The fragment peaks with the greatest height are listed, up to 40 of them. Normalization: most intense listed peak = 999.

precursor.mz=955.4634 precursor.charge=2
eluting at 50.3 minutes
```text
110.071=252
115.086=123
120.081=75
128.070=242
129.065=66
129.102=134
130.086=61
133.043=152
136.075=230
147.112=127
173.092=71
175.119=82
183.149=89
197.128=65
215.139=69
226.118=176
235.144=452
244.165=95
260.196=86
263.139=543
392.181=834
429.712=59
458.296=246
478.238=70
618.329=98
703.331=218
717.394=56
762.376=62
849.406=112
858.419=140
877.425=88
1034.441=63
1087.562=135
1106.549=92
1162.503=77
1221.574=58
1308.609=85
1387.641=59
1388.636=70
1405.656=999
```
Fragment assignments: immonium F = 120.081, y1-H2O+ = 129.102, y1-NH3+ = 130.086, immonium Y = 136.075, y1+ = 147.112, internal QP = 226.118, a2+ = 235.144, y2+ = 244.165, b2+ = 263.139, b3+ = 392.181, y13++ = 703.331, y6+ = 762.376, y7+ = 849.406, y10+ = 1106.549, y11+ = 1221.574, y12+ = 1308.609, y13-H2O+ = 1387.641, y13-NH3+ = 1388.636, y13+ = 1405.656
Top hit: YVEIPSDSGISFNEQPK (firm, 99%)
Mods: none | Precursor error: +0.9 ppm | Explained intensity: 66% | Backbone bonds with an ion: 10 of 16 | Measured neutral mass: 1908.912 Da

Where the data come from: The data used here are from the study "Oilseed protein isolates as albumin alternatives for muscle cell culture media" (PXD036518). The sample: organism: Brassica napus; material: rapeseed protein isolate; extract: alkaline extraction, acid precipitation, soluble at pH 7.2, ultrafiltration 3 kDa. Digestion: trypsin. The measurements used Orbitrap Exploris 480 as the mass spectrometer and HCD for fragmentation.